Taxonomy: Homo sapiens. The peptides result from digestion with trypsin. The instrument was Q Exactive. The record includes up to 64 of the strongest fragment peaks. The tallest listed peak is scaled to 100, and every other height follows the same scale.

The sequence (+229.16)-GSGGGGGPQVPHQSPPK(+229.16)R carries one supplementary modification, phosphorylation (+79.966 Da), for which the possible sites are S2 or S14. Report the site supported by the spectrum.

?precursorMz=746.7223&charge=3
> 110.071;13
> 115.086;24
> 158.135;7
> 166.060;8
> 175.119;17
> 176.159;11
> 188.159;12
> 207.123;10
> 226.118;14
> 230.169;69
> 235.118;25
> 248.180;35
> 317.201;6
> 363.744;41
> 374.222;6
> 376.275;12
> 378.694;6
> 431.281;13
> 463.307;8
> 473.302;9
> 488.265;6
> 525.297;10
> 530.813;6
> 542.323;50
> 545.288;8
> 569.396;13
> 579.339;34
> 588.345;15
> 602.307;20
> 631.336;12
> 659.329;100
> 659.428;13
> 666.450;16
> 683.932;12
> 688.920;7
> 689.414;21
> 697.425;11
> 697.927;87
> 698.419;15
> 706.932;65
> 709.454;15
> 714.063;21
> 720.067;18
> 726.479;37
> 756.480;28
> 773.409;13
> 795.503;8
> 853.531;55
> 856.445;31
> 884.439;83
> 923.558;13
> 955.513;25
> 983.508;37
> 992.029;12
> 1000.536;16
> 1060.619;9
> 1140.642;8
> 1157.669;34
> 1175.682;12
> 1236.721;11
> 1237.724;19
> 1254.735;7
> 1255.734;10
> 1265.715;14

The answer is S14, corresponding to (+229.16)-GSGGGGGPQVPHQS(+79.97)PPK(+229.16)R. Supporting ion data: b7 at 659.329, b9 at 884.439 and b10 at 983.508. Fit: S14, not S2.

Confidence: very strong
Marked peaks:
| m/z | ion |
|---|---|
| 110.071 | immonium H |
| 175.119 | y1 |
| 230.169 | tag ion |
| 363.744 | y4 2+ |
| 374.222 | b2 |
| 488.265 | b4 |
| 530.813 | y7-H3PO4 2+ |
| 545.288 | b5 |
| 579.339 | y8-H3PO4 2+ |
| 602.307 | b6 |
| 631.336 | a7 |
| 659.329 | b7 |
| 709.454 | y4-NH3 |
| 714.063 | p-H3PO4 3+ |
| 726.479 | y4 |
| 795.503 | y5-H3PO4 |
| 856.445 | a9 |
| 884.439 | b9 |
| 923.558 | y6-H3PO4 |
| 955.513 | a10 |
| 983.508 | b10 |
| 1060.619 | y7-H3PO4 |
| 1157.669 | y8-H3PO4 |